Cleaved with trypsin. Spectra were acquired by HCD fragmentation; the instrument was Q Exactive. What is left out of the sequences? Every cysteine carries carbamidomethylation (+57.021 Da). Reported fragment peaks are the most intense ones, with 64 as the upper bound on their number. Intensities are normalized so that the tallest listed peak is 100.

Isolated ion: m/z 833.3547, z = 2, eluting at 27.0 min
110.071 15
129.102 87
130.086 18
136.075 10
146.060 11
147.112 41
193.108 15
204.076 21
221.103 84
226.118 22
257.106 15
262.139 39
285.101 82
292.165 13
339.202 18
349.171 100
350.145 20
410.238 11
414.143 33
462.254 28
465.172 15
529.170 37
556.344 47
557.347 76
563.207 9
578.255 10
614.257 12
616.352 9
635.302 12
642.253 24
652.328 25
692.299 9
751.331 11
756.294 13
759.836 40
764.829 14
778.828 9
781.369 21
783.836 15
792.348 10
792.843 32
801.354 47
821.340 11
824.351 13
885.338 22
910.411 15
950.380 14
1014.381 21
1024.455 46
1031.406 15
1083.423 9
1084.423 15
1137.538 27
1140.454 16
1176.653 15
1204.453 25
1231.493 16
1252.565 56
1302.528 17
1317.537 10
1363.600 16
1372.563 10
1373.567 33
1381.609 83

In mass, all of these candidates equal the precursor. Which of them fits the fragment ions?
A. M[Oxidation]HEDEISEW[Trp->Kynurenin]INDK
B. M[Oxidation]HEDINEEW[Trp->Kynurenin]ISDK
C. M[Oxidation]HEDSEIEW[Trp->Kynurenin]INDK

M[Oxidation]HEDINEEW[Trp->Kynurenin]ISDK, choice B. Matched b and y ions: 9 for A, 21 for B and 9 for C.

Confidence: 0.90
Peak identities:
110.071	Imm-H
129.102	y1-H2O
130.086	y1-NH3
147.112	y1
221.103	b2-CH4SO
257.106	a2
262.139	y2
285.101	b2
349.171	y3
350.145	b3-CH4SO
414.143	b3
462.254	y4
465.172	b4-CH4SO
529.170	b4
563.207	int. NEEW[Trp->Kynurenin]
578.255	b5-CH4SO
614.257	a5
635.302	y5-NH3
642.253	b5
652.328	y5
692.299	b6-CH4SO
756.294	b6
759.836	y12(2+)
781.369	y6
801.354	precursor-CH4SO(2+)
821.340	b7-CH4SO
824.351	precursor-H2O(2+)
885.338	b7
910.411	y7
950.380	b8-CH4SO
1014.381	b8
1024.455	y8
1137.538	y9
1140.454	b9-CH4SO
1204.453	b9
1252.565	y10
1317.537	b10
1363.600	y11-H2O
1381.609	y11